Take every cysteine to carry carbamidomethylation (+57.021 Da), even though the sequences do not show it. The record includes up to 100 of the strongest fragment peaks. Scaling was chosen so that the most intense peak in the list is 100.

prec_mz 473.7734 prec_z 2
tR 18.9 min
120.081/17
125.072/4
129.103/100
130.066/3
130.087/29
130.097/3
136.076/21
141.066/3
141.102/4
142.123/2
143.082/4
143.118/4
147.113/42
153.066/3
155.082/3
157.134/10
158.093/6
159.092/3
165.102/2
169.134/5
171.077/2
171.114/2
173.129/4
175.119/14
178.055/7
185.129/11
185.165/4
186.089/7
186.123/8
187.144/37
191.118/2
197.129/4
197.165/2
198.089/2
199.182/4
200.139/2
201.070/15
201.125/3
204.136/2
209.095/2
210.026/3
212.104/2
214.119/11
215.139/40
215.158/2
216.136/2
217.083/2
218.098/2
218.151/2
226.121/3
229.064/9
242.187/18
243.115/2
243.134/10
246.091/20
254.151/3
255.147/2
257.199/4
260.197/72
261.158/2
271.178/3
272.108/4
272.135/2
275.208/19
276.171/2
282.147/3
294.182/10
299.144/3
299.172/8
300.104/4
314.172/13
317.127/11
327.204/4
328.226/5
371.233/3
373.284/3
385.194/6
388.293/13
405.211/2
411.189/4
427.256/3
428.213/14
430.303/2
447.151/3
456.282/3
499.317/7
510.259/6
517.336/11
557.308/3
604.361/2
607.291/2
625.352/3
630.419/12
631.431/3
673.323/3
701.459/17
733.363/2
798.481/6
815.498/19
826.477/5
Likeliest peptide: MNALEIKK [confident]
Modifications: none
Mass error: +0.5 ppm
Backbone bonds with an ion: 7 of 7
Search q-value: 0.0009
Measured neutral mass: 945.532 Da
Order taken from the database: none
Fragment matches: 129.103 y1-H2O, 130.087 y1-NH3, 147.113 y1, 218.098 a2, 229.064 b2-NH3, 246.091 b2, 257.199 y2-H2O, 275.208 y2, 299.172 int NAL, 300.104 b3-NH3, 314.172 int ALE, 317.127 b3, 371.233 int EIK, 388.293 y3, 427.256 int ALEI, 428.213 int NALE, 517.336 y4, 630.419 y5, 701.459 y6, 798.481 y7-NH3, 815.498 y7

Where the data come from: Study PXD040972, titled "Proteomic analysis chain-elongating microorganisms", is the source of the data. Sample conditions: organism: Clostridium kluyveri-dominated enrichment culture; material: cell pellet; medium: mineral medium. Digested with trypsin. MS instrument: Q Exactive | fragmentation: HCD.